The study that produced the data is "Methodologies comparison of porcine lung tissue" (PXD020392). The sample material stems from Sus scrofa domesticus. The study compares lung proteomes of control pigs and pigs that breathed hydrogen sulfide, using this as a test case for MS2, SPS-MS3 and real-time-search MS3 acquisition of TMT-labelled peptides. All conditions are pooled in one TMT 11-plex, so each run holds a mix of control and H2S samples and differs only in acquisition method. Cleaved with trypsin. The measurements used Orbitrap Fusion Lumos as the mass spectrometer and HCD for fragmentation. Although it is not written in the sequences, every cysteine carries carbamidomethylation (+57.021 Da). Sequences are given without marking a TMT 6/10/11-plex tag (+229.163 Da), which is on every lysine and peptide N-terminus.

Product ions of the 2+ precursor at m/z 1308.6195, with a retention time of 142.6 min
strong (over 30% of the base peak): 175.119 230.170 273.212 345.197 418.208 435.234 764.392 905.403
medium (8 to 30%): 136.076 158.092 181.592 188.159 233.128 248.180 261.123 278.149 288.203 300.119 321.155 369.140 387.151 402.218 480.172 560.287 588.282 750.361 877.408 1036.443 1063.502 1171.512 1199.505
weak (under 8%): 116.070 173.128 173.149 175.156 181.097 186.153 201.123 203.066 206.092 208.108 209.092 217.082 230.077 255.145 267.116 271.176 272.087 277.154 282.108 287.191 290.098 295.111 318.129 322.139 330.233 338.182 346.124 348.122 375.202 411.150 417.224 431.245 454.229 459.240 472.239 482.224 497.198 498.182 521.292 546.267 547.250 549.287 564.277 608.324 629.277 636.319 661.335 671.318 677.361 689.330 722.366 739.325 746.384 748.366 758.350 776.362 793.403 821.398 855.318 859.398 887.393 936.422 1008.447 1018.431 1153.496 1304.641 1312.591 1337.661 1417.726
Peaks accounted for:
* 175.119 = y1 +R
* 338.182 = y2 +Y
* 435.234 = y3 +P
* 564.277 = y4 +E
* 677.361 = y5 +I
* 764.392 = y6 +S
* 1063.502 = y9 +PSD
* 1304.641 = y11 +IQ
* 1417.726 = y12 +L
* 345.197 = b1 +N(deam)
* 402.218 = b2 +G
* 459.240 = b3 +G
* 588.282 = b4 +E
* 689.330 = b5 +T
* 776.362 = b6 +S
* 905.403 = b7 +E
* 1036.443 = b8 +M
* 1199.505 = b9 +Y
* 1312.591 = b10 +L
* 158.092 = y1-NH3
* 321.155 = y2-NH3
* 417.224 = y3-H2O
* 418.208 = y3-NH3
* 546.267 = y4-H2O
* 547.250 = y4-NH3
* 746.384 = y6-H2O
* 671.318 = b5-H2O
* 758.350 = b6-H2O
* 887.393 = b7-H2O
* 1018.431 = b8-H2O
* 431.245 = a3
* 560.287 = a4
* 661.335 = a5
* 748.366 = a6
* 877.408 = a7
* 1008.447 = a8
* 1171.512 = a9
* 173.128 = internal-SI-CO
* 201.123 = internal-SI
* 203.066 = internal-SD
* 217.082 = internal-SE
* 233.128 = internal-PY-CO
* 261.123 = internal-PY
* 267.116 = internal-MY-CO
* 272.087 = internal-SDS-H2O
* 277.154 = internal-YL
* 282.108 = internal-PSD-H2O
* 290.098 = internal-SDS
* 295.111 = internal-MY
* 300.119 = internal-PSD
* 318.129 = internal-ETS
* 348.122 = internal-SEM
* 387.151 = internal-PSDS
* 629.277 = internal-PSDSIE
* 136.076 = Imm-Y
* 230.170 = intact tag
Sequences that fit: {"N(deam)GGETSEMYLIQPSDSIEPYR": "99%"}
Mods: deamidation on N1; Molecular formula: C110[13C]4H175N26[15N]O41S; Theoretical neutral mass: 2615.2264 Da; Precursor error: -0.7 ppm; Bonds covered: 17 of 20; Observed mass: 2615.224 Da; Order not fixed by the main ion series: I11-Q12, P13-D15